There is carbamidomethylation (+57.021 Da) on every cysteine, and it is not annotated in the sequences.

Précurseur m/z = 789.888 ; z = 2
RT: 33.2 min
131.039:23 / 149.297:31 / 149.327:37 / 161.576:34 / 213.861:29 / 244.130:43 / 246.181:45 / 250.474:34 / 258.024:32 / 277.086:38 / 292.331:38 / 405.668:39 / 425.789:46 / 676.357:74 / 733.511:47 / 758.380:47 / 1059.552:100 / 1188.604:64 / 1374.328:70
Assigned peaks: 246.181 (y2 +VK), 676.357 (y6), 1059.552 (y10), 1188.604 (y11 +E), 244.130 (b3 +SGV)
Likeliest peptide: SGVM(ox)EGNVITAEEVK
Confidence in the match: fairly high, 90%
Runners-up: nothing close
Formula: C65H111N17O26S
Intensity explained: 37%
Backbone bonds with an ion: 5 of 14
Protein match: Large ribosomal subunit protein uL10 (rplJ, P66048)
Residues: 110-124
Stretches of unproven order: S1-V3, G6-I9, T10-E13, V14-K15

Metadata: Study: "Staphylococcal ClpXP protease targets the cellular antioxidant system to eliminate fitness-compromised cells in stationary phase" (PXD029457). The sample is from Staphylococcus aureus. The sample was digested using trypsin. The spectra were recorded on Orbitrap Fusion Lumos.